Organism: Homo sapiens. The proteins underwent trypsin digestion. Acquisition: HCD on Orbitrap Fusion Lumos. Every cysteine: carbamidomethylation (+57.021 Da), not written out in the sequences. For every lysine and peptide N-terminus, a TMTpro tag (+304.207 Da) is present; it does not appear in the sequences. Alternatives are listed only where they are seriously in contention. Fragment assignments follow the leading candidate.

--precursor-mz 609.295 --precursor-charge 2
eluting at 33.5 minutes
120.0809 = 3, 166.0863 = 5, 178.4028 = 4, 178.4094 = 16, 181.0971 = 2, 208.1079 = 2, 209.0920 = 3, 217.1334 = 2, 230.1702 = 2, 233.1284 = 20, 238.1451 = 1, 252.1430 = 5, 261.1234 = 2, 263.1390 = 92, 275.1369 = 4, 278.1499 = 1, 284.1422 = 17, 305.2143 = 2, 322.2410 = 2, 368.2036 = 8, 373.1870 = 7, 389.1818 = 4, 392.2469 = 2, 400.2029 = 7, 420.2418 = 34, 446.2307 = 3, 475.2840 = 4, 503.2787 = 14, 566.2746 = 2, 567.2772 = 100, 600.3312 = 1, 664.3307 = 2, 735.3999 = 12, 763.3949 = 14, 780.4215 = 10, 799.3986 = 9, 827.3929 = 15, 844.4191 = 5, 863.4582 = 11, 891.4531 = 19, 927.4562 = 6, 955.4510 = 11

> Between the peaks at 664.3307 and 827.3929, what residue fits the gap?
Subtraction gives 163.0622, which matches the residue mass of tyrosine (Y) (163.0633).

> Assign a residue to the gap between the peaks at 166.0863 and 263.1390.
For a gap of 97.0527, the match is proline (P), with residue mass 97.0528.

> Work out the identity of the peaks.
166.09 [y1 +F], 263.14 [y2 +P], 420.24 [b1 +D], 567.28 [b2 +M[Oxidation]], 664.33 [b3 +P], 827.39 [b4 +Y], 955.45 [b5 +Q], 373.19 [y3-18], 503.28 [b2-64], 600.33 [b3-64], 763.39 [b4-64], 891.45 [b5-64], 392.25 [a1], 799.40 [a4], 927.46 [a5], 233.13 [int(PY-28)], 261.12 [int(PY)], 389.18 [int(PYQ)], 120.08 [imm F], 305.21 [whole tag]

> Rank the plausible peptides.
DM[Oxidation]PYQPF
Posterior probability: 0.99

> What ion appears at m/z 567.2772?
Ion b2 is the peak at m/z 567.2772: the first 2 residues (DM), charge 1+.

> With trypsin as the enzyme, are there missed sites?
It has none.